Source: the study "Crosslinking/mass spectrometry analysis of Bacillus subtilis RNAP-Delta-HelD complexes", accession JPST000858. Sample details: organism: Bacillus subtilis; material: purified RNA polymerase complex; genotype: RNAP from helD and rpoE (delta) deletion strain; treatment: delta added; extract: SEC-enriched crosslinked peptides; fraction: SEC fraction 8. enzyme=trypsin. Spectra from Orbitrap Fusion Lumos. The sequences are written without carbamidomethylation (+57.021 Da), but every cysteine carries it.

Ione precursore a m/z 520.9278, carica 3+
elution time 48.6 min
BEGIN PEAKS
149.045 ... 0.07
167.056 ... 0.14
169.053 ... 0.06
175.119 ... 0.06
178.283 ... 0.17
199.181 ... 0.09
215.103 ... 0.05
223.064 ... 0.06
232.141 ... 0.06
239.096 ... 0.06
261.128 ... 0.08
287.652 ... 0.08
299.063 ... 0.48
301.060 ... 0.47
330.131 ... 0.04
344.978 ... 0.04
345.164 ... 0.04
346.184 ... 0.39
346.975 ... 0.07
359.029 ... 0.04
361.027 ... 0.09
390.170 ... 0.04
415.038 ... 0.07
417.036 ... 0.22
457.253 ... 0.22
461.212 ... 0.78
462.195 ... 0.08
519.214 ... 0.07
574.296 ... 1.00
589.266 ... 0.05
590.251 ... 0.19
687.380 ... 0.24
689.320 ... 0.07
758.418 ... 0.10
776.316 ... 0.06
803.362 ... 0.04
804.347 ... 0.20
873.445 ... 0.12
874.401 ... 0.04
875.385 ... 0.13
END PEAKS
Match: M(ox)LQEAVDALIDNGR
Confidence: 0.85
Alternatives: MLQESVDALLDNGR [0.15]
The evidence is split between these peptides.
Modifications: oxidation on M1
Molecular formula: C64H109N19O24S
Calculated monoisotopic mass: 1559.7614 Da
Cleavages seen: 10 of 13
Neutral mass: 1559.762 Da
Ion assignments for the first candidate: y1+ (175.12), internal-VD (215.10), y2+ (232.14), b2+ (261.13), y5++ (287.65), y3+ (346.18), y4+ (461.21), y5+ (574.30), b5+ (589.27), y6+ (687.38), y7+ (758.42), b7+ (803.36), y8+ (873.45), b8+ (874.40)